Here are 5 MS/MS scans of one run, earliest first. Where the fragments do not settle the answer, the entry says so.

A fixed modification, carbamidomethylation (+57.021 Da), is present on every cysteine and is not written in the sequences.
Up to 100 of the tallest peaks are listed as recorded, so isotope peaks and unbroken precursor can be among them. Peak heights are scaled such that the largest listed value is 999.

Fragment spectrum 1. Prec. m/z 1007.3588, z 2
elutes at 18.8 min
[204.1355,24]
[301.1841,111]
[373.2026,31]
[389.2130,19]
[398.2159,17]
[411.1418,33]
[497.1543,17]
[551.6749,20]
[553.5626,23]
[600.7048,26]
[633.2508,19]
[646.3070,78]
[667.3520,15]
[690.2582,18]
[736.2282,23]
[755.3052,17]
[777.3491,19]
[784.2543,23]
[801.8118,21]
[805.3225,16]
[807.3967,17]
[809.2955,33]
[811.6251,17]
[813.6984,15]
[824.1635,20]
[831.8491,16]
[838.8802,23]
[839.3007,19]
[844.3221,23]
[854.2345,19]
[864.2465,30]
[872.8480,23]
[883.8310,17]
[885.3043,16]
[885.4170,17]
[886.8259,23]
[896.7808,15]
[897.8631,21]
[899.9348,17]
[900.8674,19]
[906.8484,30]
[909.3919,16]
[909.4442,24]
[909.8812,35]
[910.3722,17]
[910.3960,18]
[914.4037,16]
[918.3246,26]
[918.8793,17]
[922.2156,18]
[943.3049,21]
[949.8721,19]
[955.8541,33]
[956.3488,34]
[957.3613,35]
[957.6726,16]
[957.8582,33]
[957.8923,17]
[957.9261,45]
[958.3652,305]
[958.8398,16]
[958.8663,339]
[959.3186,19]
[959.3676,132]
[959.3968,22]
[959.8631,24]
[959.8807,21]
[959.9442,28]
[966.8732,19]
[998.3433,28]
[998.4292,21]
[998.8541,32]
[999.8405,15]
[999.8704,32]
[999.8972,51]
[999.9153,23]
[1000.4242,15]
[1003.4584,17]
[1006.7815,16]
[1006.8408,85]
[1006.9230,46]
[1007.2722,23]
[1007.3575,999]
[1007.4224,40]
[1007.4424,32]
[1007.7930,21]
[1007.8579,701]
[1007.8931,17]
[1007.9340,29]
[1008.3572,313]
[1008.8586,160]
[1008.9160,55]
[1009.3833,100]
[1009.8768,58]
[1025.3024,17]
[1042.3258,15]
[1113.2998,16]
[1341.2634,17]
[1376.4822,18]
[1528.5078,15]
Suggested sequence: S(ph)RS(ph)TCGDSEVEEESPGK (outside chance); S(ph)RST(ph)CGDSEVEEESPGK (outside chance); S(ph)RSTCGDS(ph)EVEEESPGK (outside chance); SRS(ph)T(ph)CGDSEVEEESPGK (outside chance)
Localization is not certain.
Species: Homo sapiens
What each peak is for the first candidate: 204.1355: y(2)+, 301.1841: y(3)+, 646.3070: y(6)+, 1003.4584: y(9)+, 1042.3258: b(9)-H3PO4+, 1528.5078: b(13)-H3PO4+, 896.7808: b(15)-H2O++, 885.3043: b(16)-H3PO4++, 958.3652: precursor-H3PO4++, 998.3433: precursor-H2O++, 1007.3575: precursor++, 958.8663: precursor-H3PO4++ isotope, 959.3676: precursor-H3PO4++ 2nd isotope, 959.8631: precursor-H3PO4++ 3rd isotope

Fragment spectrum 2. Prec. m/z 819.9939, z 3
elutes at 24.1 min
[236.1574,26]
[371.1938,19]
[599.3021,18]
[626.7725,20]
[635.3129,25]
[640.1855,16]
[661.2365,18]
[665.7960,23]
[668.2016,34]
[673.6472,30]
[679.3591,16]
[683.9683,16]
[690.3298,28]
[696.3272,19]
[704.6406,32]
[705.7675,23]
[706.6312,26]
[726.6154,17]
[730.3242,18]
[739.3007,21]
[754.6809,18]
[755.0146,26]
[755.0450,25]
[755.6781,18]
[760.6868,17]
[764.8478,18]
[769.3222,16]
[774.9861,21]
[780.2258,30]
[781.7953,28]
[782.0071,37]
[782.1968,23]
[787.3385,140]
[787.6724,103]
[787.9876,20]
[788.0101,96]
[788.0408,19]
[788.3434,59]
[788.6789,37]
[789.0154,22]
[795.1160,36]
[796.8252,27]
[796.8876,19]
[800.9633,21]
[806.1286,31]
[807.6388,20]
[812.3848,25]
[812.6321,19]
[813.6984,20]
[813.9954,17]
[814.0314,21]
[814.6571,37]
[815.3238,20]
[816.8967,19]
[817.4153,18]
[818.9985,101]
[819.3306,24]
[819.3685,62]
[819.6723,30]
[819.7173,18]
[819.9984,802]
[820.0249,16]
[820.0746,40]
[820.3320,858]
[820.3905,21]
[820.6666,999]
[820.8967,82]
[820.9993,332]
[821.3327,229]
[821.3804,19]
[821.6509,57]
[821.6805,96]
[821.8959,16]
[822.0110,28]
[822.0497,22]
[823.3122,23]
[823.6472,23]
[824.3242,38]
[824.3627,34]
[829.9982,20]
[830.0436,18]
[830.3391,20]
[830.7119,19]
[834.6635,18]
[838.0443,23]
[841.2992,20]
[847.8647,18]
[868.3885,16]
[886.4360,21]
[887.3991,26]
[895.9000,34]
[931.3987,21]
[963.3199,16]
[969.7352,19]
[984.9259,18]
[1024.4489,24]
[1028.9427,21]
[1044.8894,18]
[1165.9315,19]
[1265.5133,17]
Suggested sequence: GWS(ph)QEGPVKS(ph)PAECREEHSK (uncertain); GWS(ph)QEGPVKSPAECREEHS(ph)K (outside chance)
Localization is not certain.
What each peak is for the first candidate: 769.3222: y(12)++, 895.9000: y(15)++, 1024.4489: y(17)++, 668.2016: b(5)+, 887.3991: y(15)-NH3++, 787.3385: precursor-H3PO4+++, 813.9954: precursor-H2O+++, 819.9984: precursor+++, 787.6724: precursor-H3PO4+++ isotope, 788.0101: precursor-H3PO4+++ 2nd isotope, 788.3434: precursor-H3PO4+++ 3rd isotope, 820.3320: precursor+++ isotope, 820.6666: precursor+++ 2nd isotope, 820.9993: precursor+++ 3rd isotope

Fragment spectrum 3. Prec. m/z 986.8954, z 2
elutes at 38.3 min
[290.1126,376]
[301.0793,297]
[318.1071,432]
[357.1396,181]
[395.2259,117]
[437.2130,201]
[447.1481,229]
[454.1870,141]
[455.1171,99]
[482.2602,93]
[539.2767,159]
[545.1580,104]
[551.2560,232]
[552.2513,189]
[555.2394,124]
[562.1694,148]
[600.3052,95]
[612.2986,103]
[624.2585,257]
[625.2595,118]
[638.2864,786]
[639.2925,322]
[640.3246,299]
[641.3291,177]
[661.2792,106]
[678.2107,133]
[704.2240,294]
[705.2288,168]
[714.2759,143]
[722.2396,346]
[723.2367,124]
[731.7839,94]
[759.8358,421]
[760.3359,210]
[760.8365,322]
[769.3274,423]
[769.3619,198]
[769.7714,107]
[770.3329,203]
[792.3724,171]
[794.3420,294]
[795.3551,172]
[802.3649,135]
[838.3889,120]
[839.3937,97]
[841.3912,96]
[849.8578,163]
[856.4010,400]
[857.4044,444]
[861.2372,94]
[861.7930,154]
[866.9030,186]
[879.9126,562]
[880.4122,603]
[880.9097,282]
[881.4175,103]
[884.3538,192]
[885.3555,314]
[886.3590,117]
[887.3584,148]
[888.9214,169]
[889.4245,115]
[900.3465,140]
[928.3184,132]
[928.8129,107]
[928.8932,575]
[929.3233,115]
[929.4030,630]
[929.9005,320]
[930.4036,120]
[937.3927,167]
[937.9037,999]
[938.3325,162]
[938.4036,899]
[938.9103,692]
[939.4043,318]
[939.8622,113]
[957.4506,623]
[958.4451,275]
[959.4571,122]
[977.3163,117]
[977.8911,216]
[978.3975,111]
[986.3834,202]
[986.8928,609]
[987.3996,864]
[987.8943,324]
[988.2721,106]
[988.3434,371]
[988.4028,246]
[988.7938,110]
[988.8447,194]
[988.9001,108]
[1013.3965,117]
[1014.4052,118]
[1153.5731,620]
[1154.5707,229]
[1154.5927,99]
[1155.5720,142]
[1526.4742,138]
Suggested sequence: SAES(ph)PTS(ph)PVTSETGSTFK (probable)
Precursor mass error: +0.5 ppm
Share of listed intensity explained: 43%
Species: Homo sapiens
What each peak is: 395.2259: y(3)+, 482.2602: y(4)+, 539.2767: y(5)+, 640.3246: y(6)+, 769.3619: y(7)+, 856.4010: y(8)+, 957.4506: y(9)+, 1153.5731: y(11)+, 759.8358: y(14)++, 455.1171: b(4)+, 838.3889: y(8)-H2O+, 794.3420: y(15)-H3PO4++, 357.1396: b(4)-H3PO4+, 454.1870: b(5)-H3PO4+, 555.2394: b(6)-H3PO4+, 722.2396: b(7)-H3PO4+, 937.9037: precursor-H3PO4++, 977.8911: precursor-H2O++, 986.8928: precursor++, 641.3291: y(6)+ isotope, 723.2367: b(7)-H3PO4+ isotope, 760.3359: y(14)++ isotope, 760.8365: y(14)++ 2nd isotope, 839.3937: y(8)-H2O+ isotope, 938.4036: precursor-H3PO4++ isotope, 938.9103: precursor-H3PO4++ 2nd isotope, 939.4043: precursor-H3PO4++ 3rd isotope, 978.3975: precursor-H2O++ isotope, 987.3996: precursor++ isotope, 987.8943: precursor++ 2nd isotope, 988.4028: precursor++ 3rd isotope, 1154.5707: y(11)+ isotope, 1155.5720: y(11)+ 2nd isotope

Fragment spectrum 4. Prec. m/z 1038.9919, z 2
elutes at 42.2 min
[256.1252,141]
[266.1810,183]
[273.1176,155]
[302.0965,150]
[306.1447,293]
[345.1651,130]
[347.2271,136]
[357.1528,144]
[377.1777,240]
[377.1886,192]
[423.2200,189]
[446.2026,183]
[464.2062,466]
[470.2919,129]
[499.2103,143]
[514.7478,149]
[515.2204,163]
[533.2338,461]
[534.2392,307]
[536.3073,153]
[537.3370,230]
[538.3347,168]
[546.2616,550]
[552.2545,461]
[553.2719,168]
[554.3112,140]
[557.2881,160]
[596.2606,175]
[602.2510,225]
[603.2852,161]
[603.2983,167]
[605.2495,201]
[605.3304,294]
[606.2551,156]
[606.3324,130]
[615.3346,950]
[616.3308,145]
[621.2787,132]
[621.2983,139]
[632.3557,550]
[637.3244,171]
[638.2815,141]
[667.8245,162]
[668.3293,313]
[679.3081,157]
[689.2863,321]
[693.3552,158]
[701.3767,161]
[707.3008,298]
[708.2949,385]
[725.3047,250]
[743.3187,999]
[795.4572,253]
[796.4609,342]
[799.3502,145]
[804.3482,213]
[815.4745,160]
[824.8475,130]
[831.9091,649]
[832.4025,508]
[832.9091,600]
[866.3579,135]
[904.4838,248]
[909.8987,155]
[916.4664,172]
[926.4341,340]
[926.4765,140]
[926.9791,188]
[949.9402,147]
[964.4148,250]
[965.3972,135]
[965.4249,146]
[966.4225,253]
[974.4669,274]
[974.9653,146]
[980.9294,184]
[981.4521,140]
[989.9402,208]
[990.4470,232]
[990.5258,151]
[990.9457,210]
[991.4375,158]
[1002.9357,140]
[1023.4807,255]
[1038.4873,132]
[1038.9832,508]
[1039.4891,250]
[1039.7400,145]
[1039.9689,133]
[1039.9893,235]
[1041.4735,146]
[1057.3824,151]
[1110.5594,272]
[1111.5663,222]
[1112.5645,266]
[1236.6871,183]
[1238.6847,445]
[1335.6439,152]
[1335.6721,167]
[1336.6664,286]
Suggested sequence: EPPASSSSPPVEIS(ph)PSTSLK (probable)
Precursor mass error: +1.4 ppm
Share of listed intensity explained: 28%
Species: Homo sapiens
What each peak is: 347.2271: y(3)+, 632.3557: y(6)+, 799.3502: y(7)+, 1041.4735: y(9)+, 667.8245: y(12)++, 974.4669: y(19)++, 743.3187: b(8)+, 615.3346: y(6)-NH3+, 701.3767: y(7)-H3PO4+, 1023.4807: y(9)-H2O+, 1236.6871: y(12)-H3PO4+, 306.1447: b(3)-H2O+, 377.1777: b(4)-H2O+, 464.2062: b(5)-H2O+, 638.2815: b(7)-H2O+, 725.3047: b(8)-H2O+, 1038.9832: precursor++, 256.1252: internal PAS, 423.2200: internal PPVE, 974.9653: y(19)++ isotope, 1039.4891: precursor++ isotope, 1039.9893: precursor++ 2nd isotope

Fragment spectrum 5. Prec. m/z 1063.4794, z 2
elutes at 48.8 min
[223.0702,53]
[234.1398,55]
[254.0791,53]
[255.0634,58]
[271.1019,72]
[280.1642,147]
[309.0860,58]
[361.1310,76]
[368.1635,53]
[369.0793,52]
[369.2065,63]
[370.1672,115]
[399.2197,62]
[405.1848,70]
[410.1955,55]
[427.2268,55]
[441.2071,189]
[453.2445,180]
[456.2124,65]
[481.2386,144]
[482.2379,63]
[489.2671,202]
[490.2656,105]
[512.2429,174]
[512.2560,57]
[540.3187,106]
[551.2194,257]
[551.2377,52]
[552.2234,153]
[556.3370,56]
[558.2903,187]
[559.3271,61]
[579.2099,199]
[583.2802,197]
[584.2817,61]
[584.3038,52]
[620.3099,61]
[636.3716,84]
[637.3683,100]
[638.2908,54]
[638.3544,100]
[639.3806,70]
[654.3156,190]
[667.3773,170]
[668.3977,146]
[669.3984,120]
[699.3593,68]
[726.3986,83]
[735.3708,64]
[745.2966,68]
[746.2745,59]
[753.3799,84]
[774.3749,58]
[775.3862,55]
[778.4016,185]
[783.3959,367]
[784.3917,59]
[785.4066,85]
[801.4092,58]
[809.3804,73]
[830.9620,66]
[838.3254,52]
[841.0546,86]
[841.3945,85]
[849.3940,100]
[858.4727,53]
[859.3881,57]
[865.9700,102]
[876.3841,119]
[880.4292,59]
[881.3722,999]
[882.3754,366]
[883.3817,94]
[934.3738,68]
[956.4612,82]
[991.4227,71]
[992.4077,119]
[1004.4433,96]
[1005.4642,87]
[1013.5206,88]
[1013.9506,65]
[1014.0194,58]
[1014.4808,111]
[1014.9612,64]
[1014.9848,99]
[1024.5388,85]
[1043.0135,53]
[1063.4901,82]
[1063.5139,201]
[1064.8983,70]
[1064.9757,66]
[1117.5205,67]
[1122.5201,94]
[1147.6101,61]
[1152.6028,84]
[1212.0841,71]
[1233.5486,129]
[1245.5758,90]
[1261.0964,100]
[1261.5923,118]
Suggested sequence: SNS(ph)PLPSIQLQPQS(ph)PSASK (favoured); S(ph)NSPLPSIQLQPQS(ph)PSASK (outside chance)
Localization is not certain.
Species: Homo sapiens
What each peak is for the first candidate: 234.1398: y(2)+, 489.2671: y(5)+, 881.3722: y(8)+, 1122.5201: y(10)+, 774.3749: y(14)++, 369.0793: b(3)+, 579.2099: b(5)+, 876.3841: b(8)+, 1004.4433: b(9)+, 1117.5205: b(10)+, 1245.5758: b(11)+, 558.2903: y(6)-H3PO4+, 783.3959: y(8)-H3PO4+, 991.4227: y(9)-H2O+, 992.4077: y(9)-NH3+, 1024.5388: y(10)-H3PO4+, 1152.6028: y(11)-H3PO4+, 1233.5486: y(11)-NH3+, 271.1019: b(3)-H3PO4+, 481.2386: b(5)-H3PO4+, 745.2966: b(7)-H2O+, 746.2745: b(7)-NH3+, 778.4016: b(8)-H3PO4+, 1147.6101: b(11)-H3PO4+, 551.2194: a(5)+, 1014.4808: precursor-H3PO4++, 636.3716: internal PLPSIQ, 667.3773: internal PSIQLQ, 482.2379: b(5)-H3PO4+ isotope, 490.2656: y(5)+ isotope, 552.2234: a(5)+ isotope, 882.3754: y(8)+ isotope, 883.3817: y(8)+ 2nd isotope, 1014.9848: precursor-H3PO4++ isotope

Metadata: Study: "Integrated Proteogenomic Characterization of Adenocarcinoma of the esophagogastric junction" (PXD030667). The origin of the sample is Homo sapiens. The sample was digested using trypsin. Instrument = autoflex.